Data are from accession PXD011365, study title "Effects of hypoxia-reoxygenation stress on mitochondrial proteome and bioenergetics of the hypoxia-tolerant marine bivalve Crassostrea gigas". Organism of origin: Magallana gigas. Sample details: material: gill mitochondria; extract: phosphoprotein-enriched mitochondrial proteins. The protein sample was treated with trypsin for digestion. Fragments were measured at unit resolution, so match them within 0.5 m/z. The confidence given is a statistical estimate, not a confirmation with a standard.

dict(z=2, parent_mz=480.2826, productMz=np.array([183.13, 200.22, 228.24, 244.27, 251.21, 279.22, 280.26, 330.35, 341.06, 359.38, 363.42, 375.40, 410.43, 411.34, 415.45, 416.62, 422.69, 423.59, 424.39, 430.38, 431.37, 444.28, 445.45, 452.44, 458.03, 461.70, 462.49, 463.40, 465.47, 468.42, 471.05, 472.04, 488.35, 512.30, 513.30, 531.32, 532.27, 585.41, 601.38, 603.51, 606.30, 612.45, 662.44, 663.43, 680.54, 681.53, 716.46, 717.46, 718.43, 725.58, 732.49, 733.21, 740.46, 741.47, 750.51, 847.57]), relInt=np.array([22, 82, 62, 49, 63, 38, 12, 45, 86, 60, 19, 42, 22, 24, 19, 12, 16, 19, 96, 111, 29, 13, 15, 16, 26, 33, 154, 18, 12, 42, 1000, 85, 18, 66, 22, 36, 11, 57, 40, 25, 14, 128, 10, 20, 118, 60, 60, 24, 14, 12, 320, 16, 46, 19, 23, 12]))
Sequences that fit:
  INMLILDK (strong)
Calculated mass: 958.5521 Da; Mass error: -1.6 ppm; Explained intensity: 55%; Bond coverage: 3 of 7; From protein: Cation-transporting ATPase pacS (CGI_10001897, K1R3G6); Protein positions: 107-114; Species: Magallana gigas; Precursor neutral mass: 958.551 Da
Marked peaks: 471.05: p-H2O++ | 732.49: y6+ | 680.54: b6-H2O+ | 341.06: b3-H2O+ | 200.22: a2+ | 228.24: b2+ | 359.38: b3+ | 585.41: b5+ | 244.27: y2-H2O+ | 375.40: y3+ | 601.38: y5+